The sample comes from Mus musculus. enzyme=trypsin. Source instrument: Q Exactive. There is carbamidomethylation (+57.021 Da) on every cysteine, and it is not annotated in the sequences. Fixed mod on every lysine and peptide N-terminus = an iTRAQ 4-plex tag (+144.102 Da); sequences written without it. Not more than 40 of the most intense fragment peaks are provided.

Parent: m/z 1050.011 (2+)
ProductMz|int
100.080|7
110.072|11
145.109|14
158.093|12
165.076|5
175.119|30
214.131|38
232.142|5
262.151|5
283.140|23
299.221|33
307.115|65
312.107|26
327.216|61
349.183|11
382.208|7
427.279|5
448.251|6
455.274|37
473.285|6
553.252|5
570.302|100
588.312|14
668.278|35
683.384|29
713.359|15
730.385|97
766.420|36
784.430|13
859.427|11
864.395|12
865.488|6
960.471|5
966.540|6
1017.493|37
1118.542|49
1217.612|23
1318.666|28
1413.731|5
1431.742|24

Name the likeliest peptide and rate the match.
{"S[Phospho]IQDLTVTGTEPGQVSSR": 0.99}

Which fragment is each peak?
{"cleaved tag": 145.109, "y1-NH3": 158.093, "y1": 175.119, "y2": 262.151, "int. PGQ": 283.140, "b1": 312.107, "b2-H3PO4": 327.216, "y3": 349.183, "int. PGQV": 382.208, "y4": 448.251, "b3-H3PO4": 455.274, "b3": 553.252, "b4-H3PO4": 570.302, "b4": 668.278, "b5-H3PO4": 683.384, "y7-NH3": 713.359, "y7": 730.385, "b6-H3PO4": 784.430, "y8": 859.427, "b6-H2O": 864.395, "y9": 960.471, "y10": 1017.493, "y11": 1118.542, "y12": 1217.612, "y13": 1318.666, "y14-H2O": 1413.731, "y14": 1431.742}

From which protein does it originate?
Mitogen-activated protein kinase kinase kinase 7 (Map3k7, Q62073), residues 412 to 429.

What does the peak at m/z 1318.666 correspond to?
m/z 1318.666 = y13; the last 13 residues (TVTGTEPGQVSSR), charge 1+.

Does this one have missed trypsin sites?
None present.

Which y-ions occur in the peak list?
y1, y2, y3, y4, y7, y8, y9, y10, y11, y12, y13 and y14.